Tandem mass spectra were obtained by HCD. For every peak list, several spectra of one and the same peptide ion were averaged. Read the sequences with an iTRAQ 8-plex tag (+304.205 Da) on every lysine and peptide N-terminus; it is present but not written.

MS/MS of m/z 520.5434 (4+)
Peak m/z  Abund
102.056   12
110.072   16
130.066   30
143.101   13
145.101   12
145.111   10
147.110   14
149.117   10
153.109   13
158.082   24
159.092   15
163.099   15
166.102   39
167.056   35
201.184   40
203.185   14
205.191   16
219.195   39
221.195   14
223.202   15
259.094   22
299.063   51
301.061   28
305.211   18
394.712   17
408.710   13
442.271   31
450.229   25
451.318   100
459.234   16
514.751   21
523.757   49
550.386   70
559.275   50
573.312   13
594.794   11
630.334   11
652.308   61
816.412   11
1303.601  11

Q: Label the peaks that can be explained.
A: 451.318: y1 +K | 550.386: y2 +V | 442.271: b1 +H | 573.312: b2 +M | 630.334: b3 +G | 816.412: b4 +W | 408.710: b4(2+) | 459.234: b5(2+) +T | 523.757: b6(2+) +E | 559.275: b7(2+) +A | 594.794: b8(2+) +A | 1303.601: b9 +D | 652.308: b9(2+) | 450.229: b5-H2O(2+) | 514.751: b6-H2O(2+) | 102.056: imm(E) | 110.072: imm(H) | 159.092: imm(W) | 305.211: tag ion

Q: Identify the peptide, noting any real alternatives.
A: HMGWTEAADLIVK
Certainty: 0.99

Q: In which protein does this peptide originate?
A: Isocitrate dehydrogenase [NADP] (icd, P08200), residues 366 to 378.

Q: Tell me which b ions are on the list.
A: b1, b2, b3, b4, b5, b6, b7, b8 and b9.

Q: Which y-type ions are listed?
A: y1 and y2.